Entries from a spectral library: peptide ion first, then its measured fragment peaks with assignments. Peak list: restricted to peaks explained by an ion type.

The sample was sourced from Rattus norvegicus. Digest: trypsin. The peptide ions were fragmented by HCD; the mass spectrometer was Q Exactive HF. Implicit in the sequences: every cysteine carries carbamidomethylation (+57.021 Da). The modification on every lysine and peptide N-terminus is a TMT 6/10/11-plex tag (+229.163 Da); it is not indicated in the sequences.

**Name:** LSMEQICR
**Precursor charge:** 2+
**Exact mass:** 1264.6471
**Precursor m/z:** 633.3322
MZ|rel_int|Annotation
101.072|9|Imm-Q
102.055|14|Imm-E
112.087|11|Imm-R-NH3
133.043|21|Imm-C(cam)
158.092|27|y1-NH3
175.119|96|y1
230.170|100|tag ion
315.259|9|a1
318.122|21|y2-NH3
343.256|19|b1
561.323|12|b3
576.288|15|y4
624.814|14|parent-NH3 2+
690.367|23|b4
818.432|33|b5
923.400|31|y7
931.505|16|b6
$$$$
Confidence: 99%

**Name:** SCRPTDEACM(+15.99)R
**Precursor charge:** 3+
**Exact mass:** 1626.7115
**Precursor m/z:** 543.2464
MZ|rel_int|Annotation
112.088|7|Imm-R-NH3
158.093|6|y1-NH3
175.119|23|y1
230.171|10|tag ion
317.171|6|b3 2+
473.738|10|b6 2+
489.228|4|y4-CH4SO
521.913|100|parent-CH4SO 3+
538.257|6|b7 2+
573.778|6|b8 2+
616.309|8|b3-NH3
618.272|6|y5-CH4SO
653.791|5|b9 2+
654.295|5|b9 2+ M+1
733.299|7|y6-CH4SO
931.401|9|y8-CH4SO
$$$$
Confidence: 99%

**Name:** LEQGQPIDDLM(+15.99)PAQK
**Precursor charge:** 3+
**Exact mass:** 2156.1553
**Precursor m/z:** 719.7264
MZ|rel_int|Annotation
101.072|3|Imm-Q
141.102|5|internal PA-CO
169.097|7|internal PA
183.150|13|internal PI-CO
186.087|2|internal QG
211.144|4|internal PI
230.171|14|tag ion
297.157|2|internal PAQ
326.171|9|internal PID
336.716|20|y4 2+
343.255|4|b1
344.145|4|internal IDD
376.156|2|internal DLM(+15.99)
376.276|22|y1
378.234|3|y5-CH4SO 2+
410.234|4|y5 2+
441.199|44|internal PIDD
472.299|6|b2
487.308|5|y2-NH3
491.181|3|internal DDLM(+15.99)
504.335|23|y2
554.287|4|internal PIDDL
572.362|3|a3
575.373|14|y3
600.356|8|b3
657.378|6|b4
672.426|100|y4
698.396|10|parent-CH4SO 3+
755.463|9|y5-CH4SO
757.443|8|a5
785.437|87|b5
819.459|8|y5
967.574|2|a7
995.575|8|b7
1098.594|2|y8-CH4SO
1110.601|6|b8
1225.630|20|b9
1338.713|7|b10
1421.750|3|b11-CH4SO
1485.754|3|b11
$$$$
Confidence: 99%